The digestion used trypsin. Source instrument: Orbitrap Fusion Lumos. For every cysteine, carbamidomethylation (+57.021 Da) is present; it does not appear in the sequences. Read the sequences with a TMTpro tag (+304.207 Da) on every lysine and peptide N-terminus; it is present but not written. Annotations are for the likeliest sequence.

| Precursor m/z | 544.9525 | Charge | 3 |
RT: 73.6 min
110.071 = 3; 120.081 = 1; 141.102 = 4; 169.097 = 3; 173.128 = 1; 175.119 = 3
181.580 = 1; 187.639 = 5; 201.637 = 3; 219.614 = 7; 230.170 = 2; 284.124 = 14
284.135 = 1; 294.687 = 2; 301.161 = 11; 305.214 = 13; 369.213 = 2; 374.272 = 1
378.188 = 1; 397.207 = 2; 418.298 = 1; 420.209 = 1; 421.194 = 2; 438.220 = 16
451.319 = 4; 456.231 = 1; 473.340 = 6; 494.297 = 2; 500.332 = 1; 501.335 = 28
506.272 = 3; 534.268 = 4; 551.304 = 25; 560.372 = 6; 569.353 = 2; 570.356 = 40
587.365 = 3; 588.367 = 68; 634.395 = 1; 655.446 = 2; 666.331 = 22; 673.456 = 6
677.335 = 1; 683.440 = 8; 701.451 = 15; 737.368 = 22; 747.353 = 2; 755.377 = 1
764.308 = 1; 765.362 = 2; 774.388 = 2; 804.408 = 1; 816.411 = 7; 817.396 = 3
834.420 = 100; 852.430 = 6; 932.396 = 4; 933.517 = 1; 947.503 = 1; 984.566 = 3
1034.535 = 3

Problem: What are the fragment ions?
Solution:
m/z 175.119: y1
m/z 764.308: y6
m/z 932.396: y8
m/z 501.335: b2
m/z 588.367: b3
m/z 701.451: b4
m/z 984.566: b7
m/z 301.161: y3-H3PO4
m/z 438.220: y4-H3PO4
m/z 219.614: y4-H3PO4^2
m/z 551.304: y5-H3PO4
m/z 666.331: y6-H3PO4
m/z 737.368: y7-H3PO4
m/z 834.420: y8-H3PO4
m/z 947.503: y9-H3PO4
m/z 1034.535: y10-H3PO4
m/z 570.356: b3-H2O
m/z 683.440: b4-H2O
m/z 374.272: a1
m/z 473.340: a2
m/z 560.372: a3
m/z 673.456: a4
m/z 141.102: PA-CO internal
m/z 169.097: PA internal
m/z 284.124: PAD internal
m/z 369.213: SIPA internal
m/z 397.207: IPAD internal
m/z 534.268: PADLH internal
m/z 110.071: imm(H)
m/z 305.214: tag ion

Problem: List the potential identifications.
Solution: PVSIPADLHGS(ph)R [99%]

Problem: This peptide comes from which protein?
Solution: Amyloid beta precursor protein binding family B member 2 (Apbb2, Q9DBR4), residues 320 to 331.

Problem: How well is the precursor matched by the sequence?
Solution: The computed m/z is 544.9525; the error is therefore 0.0 ppm.